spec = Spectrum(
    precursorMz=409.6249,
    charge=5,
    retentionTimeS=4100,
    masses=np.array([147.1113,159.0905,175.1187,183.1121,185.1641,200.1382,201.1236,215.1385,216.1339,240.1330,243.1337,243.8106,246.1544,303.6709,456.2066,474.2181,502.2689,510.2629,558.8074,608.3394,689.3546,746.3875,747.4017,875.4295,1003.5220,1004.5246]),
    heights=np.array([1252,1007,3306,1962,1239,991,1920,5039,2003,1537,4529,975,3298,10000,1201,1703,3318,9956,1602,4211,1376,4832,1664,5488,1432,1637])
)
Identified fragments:
175.1187,y(1)+
183.1121,internal VT-H2O
201.1236,internal VT
215.1385,internal EI-CO
216.1339,b(2)+
243.1337,internal EI
246.1544,y(2)+
456.2066,b(4)-H2O+
474.2181,b(4)+
502.2689,y(8)++
510.2629,y(4)+
558.8074,y(9)++
608.3394,y(10)++
746.3875,y(6)+
875.4295,y(7)+
1003.5220,y(8)+
1004.5246,y(8)+ isotope
Suggested sequence: SKEEILEVIKEHVTYAR - fairly confident
Modified residues: none; Matched intensity: 74%; Backbone bonds with an ion: 10 of 16; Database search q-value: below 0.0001; Species: Streptococcus mutans; Precursor neutral mass: 2043.088 Da

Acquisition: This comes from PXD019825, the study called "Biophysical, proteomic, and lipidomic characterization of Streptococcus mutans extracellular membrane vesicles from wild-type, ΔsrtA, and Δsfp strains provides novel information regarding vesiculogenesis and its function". The specimen is from Streptococcus mutans serotype C. Sample details: material: cytoplasmic membrane; medium: Terleckyj defined medium; genotype: wild type. Protease: trypsin. Run on Q Exactive HF.